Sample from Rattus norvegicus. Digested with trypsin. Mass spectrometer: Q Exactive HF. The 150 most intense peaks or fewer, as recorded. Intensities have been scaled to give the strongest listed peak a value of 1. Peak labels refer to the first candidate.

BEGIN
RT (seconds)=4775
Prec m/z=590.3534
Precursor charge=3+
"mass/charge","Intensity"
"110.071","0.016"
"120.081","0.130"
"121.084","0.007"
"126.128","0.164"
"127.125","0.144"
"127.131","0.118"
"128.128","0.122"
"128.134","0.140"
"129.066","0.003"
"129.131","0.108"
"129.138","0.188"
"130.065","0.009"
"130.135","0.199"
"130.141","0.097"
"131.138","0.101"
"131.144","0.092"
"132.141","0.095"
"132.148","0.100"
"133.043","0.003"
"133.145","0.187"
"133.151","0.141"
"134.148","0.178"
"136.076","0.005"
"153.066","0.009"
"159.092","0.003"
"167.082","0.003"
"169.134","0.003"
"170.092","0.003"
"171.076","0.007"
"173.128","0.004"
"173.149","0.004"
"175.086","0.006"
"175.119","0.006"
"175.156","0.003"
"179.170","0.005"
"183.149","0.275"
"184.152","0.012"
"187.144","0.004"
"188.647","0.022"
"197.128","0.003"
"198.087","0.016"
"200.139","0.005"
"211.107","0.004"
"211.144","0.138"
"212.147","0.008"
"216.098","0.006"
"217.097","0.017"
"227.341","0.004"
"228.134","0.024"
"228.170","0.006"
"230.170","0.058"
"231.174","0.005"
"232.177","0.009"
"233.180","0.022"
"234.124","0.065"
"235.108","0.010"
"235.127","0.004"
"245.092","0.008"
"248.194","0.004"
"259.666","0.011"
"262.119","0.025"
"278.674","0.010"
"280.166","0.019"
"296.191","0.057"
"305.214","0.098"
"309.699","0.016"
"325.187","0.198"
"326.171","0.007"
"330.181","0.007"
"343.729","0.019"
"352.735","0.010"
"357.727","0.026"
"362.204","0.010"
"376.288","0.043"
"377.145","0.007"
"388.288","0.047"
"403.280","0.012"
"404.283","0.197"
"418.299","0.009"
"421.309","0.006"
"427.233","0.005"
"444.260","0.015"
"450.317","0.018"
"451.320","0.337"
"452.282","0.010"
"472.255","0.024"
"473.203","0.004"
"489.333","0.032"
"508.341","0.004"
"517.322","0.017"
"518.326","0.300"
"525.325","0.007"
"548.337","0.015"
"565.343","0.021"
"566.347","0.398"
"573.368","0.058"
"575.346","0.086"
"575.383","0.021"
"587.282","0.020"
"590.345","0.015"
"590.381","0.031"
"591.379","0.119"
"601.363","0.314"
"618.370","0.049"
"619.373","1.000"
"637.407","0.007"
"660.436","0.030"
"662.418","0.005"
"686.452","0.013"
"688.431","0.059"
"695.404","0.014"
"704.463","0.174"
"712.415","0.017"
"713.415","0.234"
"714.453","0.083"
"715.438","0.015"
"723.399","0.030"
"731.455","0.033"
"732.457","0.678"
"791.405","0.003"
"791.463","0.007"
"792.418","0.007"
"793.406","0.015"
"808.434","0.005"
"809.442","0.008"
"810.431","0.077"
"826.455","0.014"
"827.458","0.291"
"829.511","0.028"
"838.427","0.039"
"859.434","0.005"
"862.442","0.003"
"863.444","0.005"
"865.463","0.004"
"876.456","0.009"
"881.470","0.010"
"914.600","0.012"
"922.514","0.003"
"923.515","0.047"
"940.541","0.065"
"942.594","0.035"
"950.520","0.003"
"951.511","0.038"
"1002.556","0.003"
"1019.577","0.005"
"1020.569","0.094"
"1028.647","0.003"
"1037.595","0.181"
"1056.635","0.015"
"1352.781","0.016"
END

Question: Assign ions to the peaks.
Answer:
451.320 y(1) +K[TMTpro]
566.347 y(2) +D
713.415 y(3) +F
827.458 y(4) +N
940.541 y(5) +L
1037.595 y(6) +P
404.283 b(1) +[TMTpro]-V
518.326 b(2) +N
619.373 b(3) +T
732.457 b(4) +L
829.511 b(5) +P
942.594 b(6) +L
1056.635 b(7) +N
548.337 y(2)-H2O
695.404 y(3)-H2O
809.442 y(4)-H2O
810.431 y(4)-NH3
923.515 y(5)-NH3
1019.577 y(6)-H2O
1020.569 y(6)-NH3
601.363 b(3)-H2O
714.453 b(4)-H2O
376.288 a(1)
704.463 a(4)
914.600 a(6)
1028.647 a(7)
183.149 int LP-CO
198.087 int NT-H2O
200.139 int LN-CO
211.144 int LP
216.098 int NT
228.134 int LN
234.124 int NF-CO
262.119 int NF
325.187 int PLN
377.145 int NFD
472.255 int PLNF
587.282 int PLNFD
120.081 immonium F
305.214 tag ion
126.128 tag reporter
127.125 tag reporter
127.131 tag reporter
128.128 tag reporter
128.134 tag reporter
129.131 tag reporter
129.138 tag reporter
130.135 tag reporter
130.141 tag reporter
131.138 tag reporter
131.144 tag reporter
132.141 tag reporter
132.148 tag reporter
133.145 tag reporter
133.151 tag reporter
134.148 tag reporter
121.084 immonium F M+1
184.152 int LP-CO M+1
212.147 int LP M+1
235.127 int NF-CO M+1

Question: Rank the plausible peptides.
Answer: {"[TMTpro]-VNTLPLNFDK[TMTpro]": "99%"}

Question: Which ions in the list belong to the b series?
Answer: b1, b2, b3, b4, b5, b6 and b7.

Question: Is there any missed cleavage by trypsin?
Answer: No.